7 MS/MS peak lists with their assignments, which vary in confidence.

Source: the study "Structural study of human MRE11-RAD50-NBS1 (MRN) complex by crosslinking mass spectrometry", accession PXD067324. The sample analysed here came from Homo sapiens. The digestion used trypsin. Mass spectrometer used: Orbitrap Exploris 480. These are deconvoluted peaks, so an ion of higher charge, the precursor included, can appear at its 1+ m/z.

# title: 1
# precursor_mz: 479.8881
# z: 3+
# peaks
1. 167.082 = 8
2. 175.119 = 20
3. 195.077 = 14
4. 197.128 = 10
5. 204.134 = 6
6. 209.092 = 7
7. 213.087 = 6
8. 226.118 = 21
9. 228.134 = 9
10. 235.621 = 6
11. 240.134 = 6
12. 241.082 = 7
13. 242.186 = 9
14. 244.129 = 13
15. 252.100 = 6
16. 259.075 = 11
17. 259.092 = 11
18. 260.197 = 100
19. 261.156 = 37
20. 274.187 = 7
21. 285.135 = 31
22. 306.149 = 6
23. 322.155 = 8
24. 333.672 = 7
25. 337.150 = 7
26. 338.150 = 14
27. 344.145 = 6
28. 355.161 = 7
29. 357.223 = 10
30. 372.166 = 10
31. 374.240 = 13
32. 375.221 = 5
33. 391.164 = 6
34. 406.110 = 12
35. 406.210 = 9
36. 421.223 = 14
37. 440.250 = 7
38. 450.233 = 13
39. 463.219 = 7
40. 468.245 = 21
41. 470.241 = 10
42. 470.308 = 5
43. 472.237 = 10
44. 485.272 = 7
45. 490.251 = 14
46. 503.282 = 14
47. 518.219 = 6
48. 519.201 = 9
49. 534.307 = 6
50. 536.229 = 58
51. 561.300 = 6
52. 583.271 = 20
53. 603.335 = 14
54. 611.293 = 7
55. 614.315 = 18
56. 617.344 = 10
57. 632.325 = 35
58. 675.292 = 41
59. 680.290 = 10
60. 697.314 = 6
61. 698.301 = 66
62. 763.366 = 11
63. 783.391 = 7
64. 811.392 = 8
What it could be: {"FHSM(+15.99)K(+27.99)MEEINK": "90%"}
Modifications: oxidation on M4 and formylation on K5 | Mass error: -0.2 ppm | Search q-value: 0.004 | Residues whose order the peaks leave open: F1-H2, N10-K11
Matched peaks: y2-NH3 244.129, y2 261.156, b2 285.135, b5++ 338.150, b3 372.166, y3 374.240, int SM(+15.99)K(+27.99) 391.164, y4-H2O 485.272, y4 503.282, b4 519.201, b5-CH4SO 611.293, y5-H2O 614.315, y5 632.325, b5 675.292, y6 763.366

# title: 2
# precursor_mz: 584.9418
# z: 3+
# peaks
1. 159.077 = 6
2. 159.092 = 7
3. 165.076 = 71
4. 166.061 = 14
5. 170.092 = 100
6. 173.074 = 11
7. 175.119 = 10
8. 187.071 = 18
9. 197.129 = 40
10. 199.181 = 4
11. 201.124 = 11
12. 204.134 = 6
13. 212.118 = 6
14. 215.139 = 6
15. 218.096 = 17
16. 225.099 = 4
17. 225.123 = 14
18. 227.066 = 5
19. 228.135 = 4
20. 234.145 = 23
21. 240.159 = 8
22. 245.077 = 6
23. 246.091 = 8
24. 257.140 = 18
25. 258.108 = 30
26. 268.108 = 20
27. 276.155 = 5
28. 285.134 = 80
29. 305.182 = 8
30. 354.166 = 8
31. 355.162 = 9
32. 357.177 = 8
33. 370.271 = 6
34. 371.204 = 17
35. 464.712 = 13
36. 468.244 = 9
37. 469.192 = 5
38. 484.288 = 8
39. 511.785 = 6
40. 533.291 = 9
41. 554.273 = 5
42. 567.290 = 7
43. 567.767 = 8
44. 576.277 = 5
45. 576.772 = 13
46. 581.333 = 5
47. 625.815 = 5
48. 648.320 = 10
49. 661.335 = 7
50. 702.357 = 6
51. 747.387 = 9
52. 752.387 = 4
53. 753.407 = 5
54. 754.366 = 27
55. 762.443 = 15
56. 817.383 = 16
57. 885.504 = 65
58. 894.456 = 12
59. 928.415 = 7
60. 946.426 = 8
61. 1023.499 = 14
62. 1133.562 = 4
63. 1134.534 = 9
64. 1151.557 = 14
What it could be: {"GM(+57.02)GEAVQEFVDKEEK": "45%", "(+57.02)-GMGEAVQEFVDKEEK": "20%", "GMGE(+57.02)AVQEFVDKEEK": "5%"}
The peaks do not settle the modification site.
Matched peaks for the leading candidate: a2 218.096, b2 246.091, y2 276.155, y4 533.291, y9-NH3++ 567.767, y9++ 576.277, y10++ 625.815, y5 648.320, y11++ 661.335, y6 747.387, y13++ 754.366, y7 894.456, y8 1023.499, y9-NH3 1134.534, y9 1151.557

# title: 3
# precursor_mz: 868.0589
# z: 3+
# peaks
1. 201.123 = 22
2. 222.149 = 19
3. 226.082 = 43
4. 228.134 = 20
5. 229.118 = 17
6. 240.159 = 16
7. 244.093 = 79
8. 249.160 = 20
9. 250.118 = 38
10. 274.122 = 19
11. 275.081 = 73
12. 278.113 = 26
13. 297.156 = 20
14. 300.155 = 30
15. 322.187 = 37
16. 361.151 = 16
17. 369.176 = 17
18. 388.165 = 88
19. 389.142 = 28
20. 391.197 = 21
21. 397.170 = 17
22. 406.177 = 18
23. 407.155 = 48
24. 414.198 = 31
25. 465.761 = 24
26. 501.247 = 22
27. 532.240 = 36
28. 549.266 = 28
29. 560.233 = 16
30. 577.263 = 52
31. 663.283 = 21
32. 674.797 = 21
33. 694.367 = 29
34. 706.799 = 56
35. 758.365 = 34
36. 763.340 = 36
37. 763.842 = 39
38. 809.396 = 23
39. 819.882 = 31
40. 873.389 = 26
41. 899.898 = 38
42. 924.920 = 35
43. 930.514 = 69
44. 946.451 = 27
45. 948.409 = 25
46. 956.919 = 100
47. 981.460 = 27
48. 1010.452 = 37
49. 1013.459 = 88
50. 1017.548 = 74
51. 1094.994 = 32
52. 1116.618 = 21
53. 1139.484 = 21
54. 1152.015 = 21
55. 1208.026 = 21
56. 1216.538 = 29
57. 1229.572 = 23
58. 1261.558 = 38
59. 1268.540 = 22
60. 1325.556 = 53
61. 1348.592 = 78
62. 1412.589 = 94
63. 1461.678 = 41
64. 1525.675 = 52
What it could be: {"AVENYINC(+57.02)LLSGEEHDM(+15.99)W(+3.99)VFR": "85%"}
Modifications: carbamidomethylation on C8, oxidation on M17 and oxidation to kynurenine on W18 | Mass error: -3.0 ppm | Residues whose order the peaks leave open: A1-V2, M17-V19, F20-R21
Matched peaks: int LS 201.123, int EN-H2O 226.082, int IN 228.134, int VE 229.118, int EN 244.093, int NY-CO 250.118, int C(+57.02)L 274.122, int NC(+57.02) 275.081, int NY 278.113, b3 300.155, y2 322.187, int INC(+57.02) 388.165, int ENY-H2O 389.142, int NYI 391.197, b4-NH3 397.170, int ENY 407.155, b4 414.198, int INC(+57.02)L 501.247, a5 549.266, b5-NH3 560.233, b5 577.263, y10++ 663.283, y11-CH4SO++ 674.797, y5-CH4SO 694.367, y11++ 706.799, y5 758.365, y12++ 763.340, y12++ 13C 763.842, y6-CH4SO 809.396, y13++ 819.882, y6 873.389, y14++ 899.898, y15-CH4SO++ 924.920, y7-CH4SO 946.451, y15-NH3++ 948.409, y15++ 956.919, y16-CH4SO++ 981.460, y7 1010.452, y16++ 1013.459, y17++ 1094.994, y8 1139.484, y18++ 1152.015, y19-NH3++ 1208.026, y19++ 1216.538, y10-CH4SO 1261.558, y9 1268.540, y10 1325.556, y11-CH4SO 1348.592, y11 1412.589, y12-CH4SO 1461.678, y12 1525.675

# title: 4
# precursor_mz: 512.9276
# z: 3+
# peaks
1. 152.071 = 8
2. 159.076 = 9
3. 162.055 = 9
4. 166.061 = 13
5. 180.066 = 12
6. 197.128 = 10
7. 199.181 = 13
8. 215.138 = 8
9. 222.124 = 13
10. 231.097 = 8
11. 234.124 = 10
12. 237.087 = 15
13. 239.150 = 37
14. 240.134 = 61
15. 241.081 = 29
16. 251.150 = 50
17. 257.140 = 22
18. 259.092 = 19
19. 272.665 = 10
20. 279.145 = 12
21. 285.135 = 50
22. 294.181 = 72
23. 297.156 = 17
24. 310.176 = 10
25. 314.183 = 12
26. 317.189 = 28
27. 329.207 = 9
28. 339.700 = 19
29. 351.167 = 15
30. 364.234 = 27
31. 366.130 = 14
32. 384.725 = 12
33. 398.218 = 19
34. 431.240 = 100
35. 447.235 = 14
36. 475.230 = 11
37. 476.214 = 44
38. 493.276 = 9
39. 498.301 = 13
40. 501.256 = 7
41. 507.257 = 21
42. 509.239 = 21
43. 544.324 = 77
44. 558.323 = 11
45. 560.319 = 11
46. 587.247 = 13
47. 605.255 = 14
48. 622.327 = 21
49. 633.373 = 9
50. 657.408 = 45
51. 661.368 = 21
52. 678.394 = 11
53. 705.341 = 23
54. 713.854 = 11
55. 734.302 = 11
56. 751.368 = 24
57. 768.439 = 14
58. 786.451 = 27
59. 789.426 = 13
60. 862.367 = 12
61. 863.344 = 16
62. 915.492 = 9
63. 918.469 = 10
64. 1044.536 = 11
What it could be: no reliable match

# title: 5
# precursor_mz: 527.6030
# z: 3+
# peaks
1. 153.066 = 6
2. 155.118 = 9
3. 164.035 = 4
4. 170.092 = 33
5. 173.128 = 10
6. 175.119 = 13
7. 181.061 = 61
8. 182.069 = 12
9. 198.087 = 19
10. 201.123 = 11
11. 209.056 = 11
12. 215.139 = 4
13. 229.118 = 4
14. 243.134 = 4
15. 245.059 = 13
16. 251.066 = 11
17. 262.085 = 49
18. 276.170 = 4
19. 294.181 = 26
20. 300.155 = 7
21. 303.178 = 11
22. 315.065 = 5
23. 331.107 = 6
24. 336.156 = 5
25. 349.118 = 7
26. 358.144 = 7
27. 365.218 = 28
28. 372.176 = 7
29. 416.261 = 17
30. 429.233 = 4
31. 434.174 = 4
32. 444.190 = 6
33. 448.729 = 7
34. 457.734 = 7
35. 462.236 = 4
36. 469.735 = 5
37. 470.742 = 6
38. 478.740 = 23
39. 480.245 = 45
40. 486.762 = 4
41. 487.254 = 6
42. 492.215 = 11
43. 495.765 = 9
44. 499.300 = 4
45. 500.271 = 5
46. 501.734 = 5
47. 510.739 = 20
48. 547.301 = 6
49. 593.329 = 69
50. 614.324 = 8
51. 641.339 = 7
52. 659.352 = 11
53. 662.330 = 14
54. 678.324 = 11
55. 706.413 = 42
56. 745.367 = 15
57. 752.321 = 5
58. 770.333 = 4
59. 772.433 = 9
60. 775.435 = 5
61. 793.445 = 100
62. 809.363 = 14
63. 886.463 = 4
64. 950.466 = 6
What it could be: {"KW(+15.99)IQSIM(+15.99)DMLQR": "35%"}
Matched peaks: y1 175.119, y2 303.178, y3 416.261, y4 547.301, b5-H2O 641.339, b5 659.352, y5 662.330, y6-CH4SO 745.367, b6 772.433, y6 809.363

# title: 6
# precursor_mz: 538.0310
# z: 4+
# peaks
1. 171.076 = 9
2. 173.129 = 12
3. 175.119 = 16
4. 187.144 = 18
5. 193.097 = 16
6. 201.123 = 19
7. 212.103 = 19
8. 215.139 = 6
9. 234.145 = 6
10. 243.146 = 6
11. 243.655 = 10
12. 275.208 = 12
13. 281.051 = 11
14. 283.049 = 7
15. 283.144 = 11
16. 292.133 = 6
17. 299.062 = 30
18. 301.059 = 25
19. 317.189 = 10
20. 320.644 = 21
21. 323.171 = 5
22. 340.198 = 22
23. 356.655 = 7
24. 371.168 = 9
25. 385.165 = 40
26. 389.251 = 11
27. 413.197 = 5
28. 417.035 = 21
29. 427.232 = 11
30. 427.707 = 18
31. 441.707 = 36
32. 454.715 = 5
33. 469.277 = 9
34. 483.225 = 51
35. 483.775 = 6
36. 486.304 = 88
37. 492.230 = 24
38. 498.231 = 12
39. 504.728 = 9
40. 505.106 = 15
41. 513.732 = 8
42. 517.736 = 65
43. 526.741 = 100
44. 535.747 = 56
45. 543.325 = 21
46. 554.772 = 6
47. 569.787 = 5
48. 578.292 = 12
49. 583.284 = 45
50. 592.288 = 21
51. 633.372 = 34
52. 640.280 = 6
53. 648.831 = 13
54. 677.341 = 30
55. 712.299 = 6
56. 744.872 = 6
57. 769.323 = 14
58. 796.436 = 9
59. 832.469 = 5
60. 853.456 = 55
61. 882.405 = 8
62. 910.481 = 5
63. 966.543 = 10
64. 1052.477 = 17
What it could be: {"SRH(+57.02)SDELTSLLGYFPNKK": "60%", "SRHSD(+57.02)ELTSLLGYFPNKK": "5%", "(+57.02)-SRHSDELTSLLGYFPNKK": "5%"}
The peaks do not settle the modification site.
Matched peaks for the leading candidate: int SL-CO 173.129, int LT-CO 187.144, int SL 201.123, int PN 212.103, int LT 215.139, int NK 243.146, y4++ 243.655, y2 275.208, y5++ 317.189, b5++ 320.644, int PNK 340.198, b6++ 385.165, y3 389.251, y7++ 427.232, b7++ 441.707, y4-NH3 469.277, b8-H2O++ 483.225, y8++ 483.775, y4 486.304, b8++ 492.230, b9-H2O++ 526.741, b9++ 535.747, b10-H2O++ 583.284, b10++ 592.288, y5 633.372, b5 640.280, b11++ 648.831, b12++ 677.341, b6 769.323, y6 796.436, y7 853.456, b7 882.405, y8 966.543, b9-H2O 1052.477

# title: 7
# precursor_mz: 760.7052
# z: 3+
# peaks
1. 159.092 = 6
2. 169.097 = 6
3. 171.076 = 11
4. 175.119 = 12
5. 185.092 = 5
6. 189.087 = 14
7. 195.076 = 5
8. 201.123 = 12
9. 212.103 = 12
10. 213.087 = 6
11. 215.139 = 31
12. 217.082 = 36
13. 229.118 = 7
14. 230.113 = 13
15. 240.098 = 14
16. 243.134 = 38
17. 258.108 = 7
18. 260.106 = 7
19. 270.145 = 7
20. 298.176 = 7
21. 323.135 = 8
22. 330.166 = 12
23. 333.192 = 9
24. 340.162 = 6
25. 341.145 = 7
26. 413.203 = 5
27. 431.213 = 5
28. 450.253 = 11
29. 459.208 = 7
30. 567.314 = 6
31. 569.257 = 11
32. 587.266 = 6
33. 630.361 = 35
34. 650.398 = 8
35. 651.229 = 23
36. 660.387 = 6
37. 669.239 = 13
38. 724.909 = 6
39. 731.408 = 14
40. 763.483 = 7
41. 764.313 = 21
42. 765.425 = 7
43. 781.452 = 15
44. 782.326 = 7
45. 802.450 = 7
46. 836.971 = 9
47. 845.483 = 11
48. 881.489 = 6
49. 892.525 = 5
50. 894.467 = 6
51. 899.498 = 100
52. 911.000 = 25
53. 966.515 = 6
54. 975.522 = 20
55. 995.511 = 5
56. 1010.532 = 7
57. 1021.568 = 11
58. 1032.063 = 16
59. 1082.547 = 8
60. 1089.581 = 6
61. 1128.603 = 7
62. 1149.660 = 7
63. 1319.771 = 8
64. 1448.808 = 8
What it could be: {"IETSC(+47.98)SLLEQTQPATPSLWK": "85%"}
Modifications: trioxidation on C5 | Mass error: -2.3 ppm | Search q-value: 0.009 | Residues whose order the peaks leave open: I1-E2, T3-S4, C5-S6, L8-Q10, T11-Q12, P16-L18, W19-K20
Matched peaks: imm W 159.092, int PA 169.097, int TS-H2O 171.076, int PS 185.092, int TS 189.087, int SL 201.123, int QT-H2O 212.103, a2 215.139, int QT 230.113, int EQ-H2O 240.098, b2 243.134, int EQ 258.108, int PAT 270.145, int PSL 298.176, y2 333.192, b4-H2O 413.203, b4 431.213, y8++ 450.253, int PATPSL 567.314, y5 630.361, b6-H2O 651.229, b6 669.239, y6 731.408, b7-H2O 764.313, b7 782.326, y7 802.450, y8-H2O 881.489, y8 899.498, y9-NH3 1010.532, y10 1128.603